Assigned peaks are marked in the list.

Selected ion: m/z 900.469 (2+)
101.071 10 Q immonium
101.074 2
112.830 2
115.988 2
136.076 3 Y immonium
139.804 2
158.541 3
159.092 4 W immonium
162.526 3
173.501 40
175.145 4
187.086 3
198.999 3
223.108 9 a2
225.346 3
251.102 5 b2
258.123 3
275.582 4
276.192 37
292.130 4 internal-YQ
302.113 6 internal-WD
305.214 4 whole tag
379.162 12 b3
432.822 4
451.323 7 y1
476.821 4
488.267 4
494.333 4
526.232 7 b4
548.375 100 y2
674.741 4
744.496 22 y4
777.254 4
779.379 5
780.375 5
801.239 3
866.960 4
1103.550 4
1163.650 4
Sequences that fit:
1. SYQFWDTQPVPK(tmtpro)	high
Mods: a TMTpro tag on K12
Formula: C79[13C]7H123N17[15N]2O23
Calculated monoisotopic mass: 1798.9215 Da
Explained intensity: 55%
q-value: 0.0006
From protein: Glycylpeptide N-tetradecanoyltransferase 1 (Nmt1, O70310)
Species: Mus musculus
Neutral mass: 1798.923 Da
Order not fixed by the main ion series: S1-Y2, W5-Q8, P9-V10

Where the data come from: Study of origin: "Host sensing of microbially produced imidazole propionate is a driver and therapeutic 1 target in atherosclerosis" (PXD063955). Organism of origin: Mus musculus. The protease used was trypsin. Acquisition details: instrument Orbitrap Fusion, fragmentation HCD.